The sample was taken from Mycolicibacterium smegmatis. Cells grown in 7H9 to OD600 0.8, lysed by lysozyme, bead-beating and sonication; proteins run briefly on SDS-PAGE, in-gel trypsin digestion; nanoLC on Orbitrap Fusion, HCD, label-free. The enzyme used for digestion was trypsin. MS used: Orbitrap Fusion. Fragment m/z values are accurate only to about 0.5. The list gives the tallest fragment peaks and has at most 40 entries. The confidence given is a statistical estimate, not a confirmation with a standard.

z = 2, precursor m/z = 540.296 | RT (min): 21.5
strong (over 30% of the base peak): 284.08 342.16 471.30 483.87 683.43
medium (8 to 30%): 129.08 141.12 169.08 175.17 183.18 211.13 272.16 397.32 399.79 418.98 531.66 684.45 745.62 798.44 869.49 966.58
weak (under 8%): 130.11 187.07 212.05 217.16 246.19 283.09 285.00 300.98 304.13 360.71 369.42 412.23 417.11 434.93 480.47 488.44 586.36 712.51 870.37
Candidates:
#1 LPADPDAKPR: confident, 99%
PTMs: none | Formula: C47H78N14O15 | Theoretical neutral mass: 1078.5771 Da | Matched intensity: 68% | Cleavages seen: 8 of 9 | Protein match: Alcohol dehydrogenase (MSMEG_2079, A0QU52) | Position in protein: 201-210 | Protein's organism: Mycolicibacterium smegmatis | Precursor neutral mass: 1078.577 Da
Fragment assignments: 175.17 y1, 183.18 a2, 211.13 b2, 272.16 y2, 342.16 y6^2, 397.32 b4, 399.79 y7^2, 471.30 y4, 483.87 y9^2, 531.66 precursor-H2O^2, 586.36 y5, 683.43 y6, 684.45 y6 13C, 798.44 y7, 869.49 y8, 870.37 y8 13C, 966.58 y9